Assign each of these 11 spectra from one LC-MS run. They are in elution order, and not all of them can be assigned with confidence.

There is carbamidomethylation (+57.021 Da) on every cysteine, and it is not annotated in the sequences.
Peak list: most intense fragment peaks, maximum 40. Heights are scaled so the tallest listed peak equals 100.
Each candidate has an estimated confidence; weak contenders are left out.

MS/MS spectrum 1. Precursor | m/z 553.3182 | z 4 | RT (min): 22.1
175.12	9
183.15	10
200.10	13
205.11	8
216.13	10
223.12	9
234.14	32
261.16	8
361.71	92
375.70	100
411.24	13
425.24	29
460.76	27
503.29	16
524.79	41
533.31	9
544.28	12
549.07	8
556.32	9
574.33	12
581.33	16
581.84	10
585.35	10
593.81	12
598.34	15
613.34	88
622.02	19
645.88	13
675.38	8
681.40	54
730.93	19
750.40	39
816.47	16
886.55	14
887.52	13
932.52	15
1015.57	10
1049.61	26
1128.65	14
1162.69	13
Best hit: VRVSGGGHVAQIYAIRQAISK
Match confidence: almost certain
Modifications: none
Elemental formula: C97H164N32O27
Theoretical neutral mass: 2209.2444 Da
Bond coverage: 11 of 20
Protein: Small ribosomal subunit protein uS9 (RpS16, Q9W237)
Measured neutral mass: 2209.244 Da
Fragment assignments: internal-AQ (200.10), y2-H2O (216.13), y2 (234.14), b8++ (375.70), b9++ (425.24), b10++ (460.76), b11++ (524.79), y14+++ (533.31), prec-NH3++++ (549.07), b6 (556.32), b12++ (581.33), a7 (585.35), b17+++ (598.34), b7 (613.34), b18+++ (622.02), y11++ (645.88), y12++ (681.40), y13++ (730.93), b8 (750.40), y8 (886.55), b18++ (932.52), y9 (1049.61), y10 (1162.69)

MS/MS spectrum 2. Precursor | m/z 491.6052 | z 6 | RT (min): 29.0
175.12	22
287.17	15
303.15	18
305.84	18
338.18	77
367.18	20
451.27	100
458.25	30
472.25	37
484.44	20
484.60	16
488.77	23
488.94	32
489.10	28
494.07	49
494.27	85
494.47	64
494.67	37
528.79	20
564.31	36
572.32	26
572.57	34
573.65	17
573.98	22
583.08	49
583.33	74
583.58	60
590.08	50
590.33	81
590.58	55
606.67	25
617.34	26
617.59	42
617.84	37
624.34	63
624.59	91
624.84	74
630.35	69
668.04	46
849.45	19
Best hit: YRPRCPIIAVTRFAQTARQAHLYR
Match confidence: highly likely
Modifications: only the fixed ones
Elemental formula: C131H210N44O32S
Theoretical neutral mass: 2943.5879 Da
Bond coverage: 9 of 23
Protein: Pyruvate kinase (Pyk, O62619)
Measured neutral mass: 2943.588 Da
Fragment assignments: y1 (175.12), b4++ (287.17), b2-NH3 (303.15), y2 (338.18), b5++ (367.18), y3 (451.27), b7++ (472.25), prec-NH3^6 (488.77), prec-NH3^6 iso1 (488.94), prec-NH3^6 iso2 (489.10), b8++ (528.79), b9++ (564.31), y14+++ (573.65), y14+++ iso1 (573.98), y15+++ (606.67), y16+++ (630.35)

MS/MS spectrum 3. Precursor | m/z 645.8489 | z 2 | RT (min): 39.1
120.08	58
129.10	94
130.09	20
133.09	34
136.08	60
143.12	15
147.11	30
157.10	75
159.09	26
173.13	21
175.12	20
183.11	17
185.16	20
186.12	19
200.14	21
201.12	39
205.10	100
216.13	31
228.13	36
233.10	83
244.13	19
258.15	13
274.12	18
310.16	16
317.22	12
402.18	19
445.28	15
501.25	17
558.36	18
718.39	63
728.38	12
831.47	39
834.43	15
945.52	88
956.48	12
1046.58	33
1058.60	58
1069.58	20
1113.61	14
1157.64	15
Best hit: TMINICLQVAK
Match confidence: almost certain
Modifications: only the fixed ones
Elemental formula: C55H99N15O16S2
Theoretical neutral mass: 1289.6836 Da
Bond coverage: 8 of 10
Protein: Midasin (Dmel\CG13185, A8DYB0)
Measured neutral mass: 1289.683 Da
Fragment assignments: y1-H2O (129.10), y1-NH3 (130.09), y1 (147.11), y2-H2O (200.14), y2-NH3 (201.12), a2 (205.10), internal-IN (228.13), b2 (233.10), internal-IC (274.12), y3 (317.22), internal-CLQ (402.18), y4 (445.28), internal-INIC (501.25), y5 (558.36), y6 (718.39), y7 (831.47), y8 (945.52), y9 (1058.60)

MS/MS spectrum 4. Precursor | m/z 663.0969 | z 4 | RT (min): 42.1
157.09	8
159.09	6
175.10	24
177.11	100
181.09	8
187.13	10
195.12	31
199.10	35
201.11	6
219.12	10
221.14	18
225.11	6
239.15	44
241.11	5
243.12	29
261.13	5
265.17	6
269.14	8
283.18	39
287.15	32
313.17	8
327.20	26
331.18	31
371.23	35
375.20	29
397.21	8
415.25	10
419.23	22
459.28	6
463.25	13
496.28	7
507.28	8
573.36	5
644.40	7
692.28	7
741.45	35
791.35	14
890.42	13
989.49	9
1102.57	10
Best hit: KVCGCSVVVIKDFGEETPALDVVK
Match confidence: highly likely
Modifications: only the fixed ones
Elemental formula: C116H193N29O37S2
Theoretical neutral mass: 2648.3554 Da
Bond coverage: 8 of 23
Protein: Small ribosomal subunit protein eS12 (RpS12, P80455)
Measured neutral mass: 2648.358 Da
Fragment assignments: y7++ (371.23), y5 (573.36), y6 (644.40), b6 (692.28), y7 (741.45), b7 (791.35), b8 (890.42), b9 (989.49), b10 (1102.57)

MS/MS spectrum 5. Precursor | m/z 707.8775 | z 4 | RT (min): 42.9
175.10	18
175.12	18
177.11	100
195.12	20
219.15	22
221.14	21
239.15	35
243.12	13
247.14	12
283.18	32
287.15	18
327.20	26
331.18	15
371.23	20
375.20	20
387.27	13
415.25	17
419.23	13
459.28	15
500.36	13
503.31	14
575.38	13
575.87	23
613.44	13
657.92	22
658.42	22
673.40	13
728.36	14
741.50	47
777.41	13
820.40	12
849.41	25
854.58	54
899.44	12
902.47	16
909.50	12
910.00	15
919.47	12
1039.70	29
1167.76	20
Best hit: EAGVERFIHLSSLNVEANPKDLYVK
Match confidence: about even
Runners-up: QLEDGRTLSDYNIQKESTLHLVLR (less likely)
More than one peptide fits the precursor and some of the fragments.
Measured neutral mass: 2827.481 Da
Fragment assignments (best match): b14++ (777.41), b8 (902.47)

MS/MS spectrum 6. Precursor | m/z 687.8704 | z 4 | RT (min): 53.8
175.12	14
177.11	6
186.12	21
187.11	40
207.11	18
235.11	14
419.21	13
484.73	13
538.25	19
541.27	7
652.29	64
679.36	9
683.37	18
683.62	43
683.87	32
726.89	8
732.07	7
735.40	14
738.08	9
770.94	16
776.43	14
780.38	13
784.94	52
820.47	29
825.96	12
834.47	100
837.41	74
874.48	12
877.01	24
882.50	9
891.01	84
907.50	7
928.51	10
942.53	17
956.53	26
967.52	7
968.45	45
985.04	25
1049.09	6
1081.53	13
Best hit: QMQNIRTSLRGLAVVLMGKNTMMR
Match confidence: highly likely
Modifications: none
Elemental formula: C114H206N38O32S4
Theoretical neutral mass: 2747.4543 Da
Bond coverage: 9 of 23
Protein: Large ribosomal subunit protein uL10 (RpLP0, P19889)
Measured neutral mass: 2747.452 Da
Fragment assignments: y1 (175.12), internal-GK (186.12), y7++ (419.21), y8++ (484.73), y4 (538.25), y9++ (541.27), y5 (652.29), prec-H2O++++ (683.37), prec-NH3++++ (683.62), prec-NH3++++ iso1 (683.87), b13-NH3++ (726.89), b13++ (735.40), b14-NH3++ (776.43), y6 (780.38), b14++ (784.94), b15-NH3++ (825.96), b15++ (834.47), y7 (837.41), b16-NH3++ (882.50), b16++ (891.01), b17++ (956.53), y8 (968.45), b18++ (985.04), b19++ (1049.09), y9 (1081.53)

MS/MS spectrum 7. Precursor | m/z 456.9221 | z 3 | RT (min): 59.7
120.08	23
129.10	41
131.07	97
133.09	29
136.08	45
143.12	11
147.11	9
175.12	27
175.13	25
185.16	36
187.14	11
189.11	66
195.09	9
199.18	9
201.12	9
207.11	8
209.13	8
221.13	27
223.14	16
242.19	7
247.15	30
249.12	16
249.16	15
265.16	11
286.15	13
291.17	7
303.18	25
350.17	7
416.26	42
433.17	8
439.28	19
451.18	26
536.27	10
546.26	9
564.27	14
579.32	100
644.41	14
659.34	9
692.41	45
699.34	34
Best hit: TFSDILLYIQR
Match confidence: almost certain
Modifications: none
Elemental formula: C64H101N15O18
Theoretical neutral mass: 1367.7449 Da
Bond coverage: 8 of 10
Protein: Eukaryotic translation initiation factor 3 subunit L (eIF3l, Q9VTU4)
Measured neutral mass: 1367.744 Da
Fragment assignments: imm. F (120.08), imm. Y (136.08), y1 (175.12), a2 (221.13), b2 (249.12), y2-NH3 (286.15), y2 (303.18), y3 (416.26), b4-H2O (433.17), b4 (451.18), a5 (536.27), b5-H2O (546.26), b5 (564.27), y4 (579.32), b6-H2O (659.34), y5 (692.41)

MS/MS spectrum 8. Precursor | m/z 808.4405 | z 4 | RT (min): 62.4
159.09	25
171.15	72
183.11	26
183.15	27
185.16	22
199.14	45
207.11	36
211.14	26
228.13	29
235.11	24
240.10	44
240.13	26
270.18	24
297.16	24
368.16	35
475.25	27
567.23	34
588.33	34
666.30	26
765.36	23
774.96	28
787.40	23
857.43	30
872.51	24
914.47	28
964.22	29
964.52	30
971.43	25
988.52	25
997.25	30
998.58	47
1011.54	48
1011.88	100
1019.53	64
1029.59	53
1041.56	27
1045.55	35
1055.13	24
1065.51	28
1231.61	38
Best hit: VVAANTMLKQMLFRYQGHISAALVLGGVDK
Match confidence: about even
Measured neutral mass: 3229.733 Da
Fragment assignments: a2 (171.15), b2 (199.14), internal-LGG (228.13), b3 (270.18), y5 (475.25), y6 (588.33), y28+++ (1011.54), y28+++ iso1 (1011.88), y11 (1029.59)

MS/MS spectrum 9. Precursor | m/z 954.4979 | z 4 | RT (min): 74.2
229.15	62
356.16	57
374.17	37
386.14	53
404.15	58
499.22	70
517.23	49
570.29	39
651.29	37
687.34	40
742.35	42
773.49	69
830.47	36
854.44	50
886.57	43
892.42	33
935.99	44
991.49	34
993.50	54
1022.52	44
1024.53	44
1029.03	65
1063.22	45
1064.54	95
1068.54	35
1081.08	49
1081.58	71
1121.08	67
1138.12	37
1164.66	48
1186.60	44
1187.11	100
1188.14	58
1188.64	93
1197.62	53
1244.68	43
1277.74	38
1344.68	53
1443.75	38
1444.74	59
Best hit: [Acetyl]-METLLGIKGPDFVMLAADTTHARSIIVMKEDQNK
Match confidence: highly likely
Modifications: acetylation on the N-terminus
Elemental formula: C166H276N44O52S3
Theoretical neutral mass: 3813.9467 Da
Bond coverage: 13 of 33
Protein: Proteasome subunit beta (Prosbeta4, Q9VJJ0)
Measured neutral mass: 3813.962 Da
Fragment assignments: b3-H2O (386.14), b3 (404.15), b4-H2O (499.22), b4 (517.23), b6 (687.34), y7 (892.42), y16++ (935.99), y8 (991.49), y17++ (993.50), y18++ (1029.03), y19++ (1064.54), y20++ (1121.08), y21++ (1186.60), y21++ iso1 (1187.11), b11 (1197.62), b12 (1344.68), b13 (1443.75)

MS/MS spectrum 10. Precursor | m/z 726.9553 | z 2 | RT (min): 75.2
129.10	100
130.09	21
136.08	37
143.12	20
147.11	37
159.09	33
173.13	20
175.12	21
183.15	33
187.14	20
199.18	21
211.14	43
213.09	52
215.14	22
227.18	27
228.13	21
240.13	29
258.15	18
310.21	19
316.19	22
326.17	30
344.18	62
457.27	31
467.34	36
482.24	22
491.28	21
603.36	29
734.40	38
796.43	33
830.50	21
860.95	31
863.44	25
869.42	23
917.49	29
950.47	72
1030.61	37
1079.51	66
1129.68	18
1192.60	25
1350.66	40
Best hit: IPLVSITLIADAVK
Match confidence: highly likely
Modifications: none
Elemental formula: C68H121N15O19
Theoretical neutral mass: 1451.8963 Da
Bond coverage: 5 of 13
Protein: Protein rotatin homolog (ana3, A1Z8X3)
Measured neutral mass: 1451.896 Da
Fragment assignments: y1-H2O (129.10), y1-NH3 (130.09), y1 (147.11), a2 (183.15), b2 (211.14), y8 (830.50), y10 (1030.61), y11 (1129.68)

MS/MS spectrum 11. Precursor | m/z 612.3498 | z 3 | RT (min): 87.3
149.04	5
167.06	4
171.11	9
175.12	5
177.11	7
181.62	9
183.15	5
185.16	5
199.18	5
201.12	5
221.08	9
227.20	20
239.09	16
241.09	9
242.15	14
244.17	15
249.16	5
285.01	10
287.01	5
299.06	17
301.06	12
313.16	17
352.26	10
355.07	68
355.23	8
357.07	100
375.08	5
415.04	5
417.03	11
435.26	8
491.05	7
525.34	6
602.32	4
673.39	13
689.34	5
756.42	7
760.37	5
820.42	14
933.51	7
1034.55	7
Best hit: GILQLLYTLM[Oxidation]TTNLPK
Match confidence: highly likely
Modifications: oxidation on M10
Elemental formula: C84H143N19O24S
Theoretical neutral mass: 1834.0274 Da
Bond coverage: 7 of 15
Protein: Nuclear pore complex protein Nup205 (Nup205, Q8IQV9)
Measured neutral mass: 1834.028 Da
Fragment assignments: b2 (171.11), y2 (244.17), b5 (525.34), y6 (673.39), y7-CH4SO (756.42), y7 (820.42), y8 (933.51), y9 (1034.55)

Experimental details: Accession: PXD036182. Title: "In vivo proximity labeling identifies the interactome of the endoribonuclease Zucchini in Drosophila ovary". Source species: Drosophila melanogaster. TurboID proximity labeling in Drosophila ovaries was used to map the proximal proteome of the piRNA biogenesis endoribonuclease Zucchini (Zuc). Biotinylated peptides from ovaries expressing Zuc-TurboID were compared with a control TurboID construct, here a nuclear export signal (NES) TurboID. Ovaries lysed in SDS, acetone precipitated, urea denatured, reduced, alkylated, trypsin digested; biotinylated peptides enriched on streptavidin beads and eluted with acetonitrile/TFA; label-free LC-MS/MS on Orbitrap Eclipse. Conditions of this sample: material: ovary; genotype: transgenic Zucchini-TurboID; treatment: bait: Zucchini-TurboID; extract: streptavidin-enriched biotinylated peptides. Proteins were digested with trypsin. Tandem mass spectra were obtained on Orbitrap Eclipse by means of HCD fragmentation.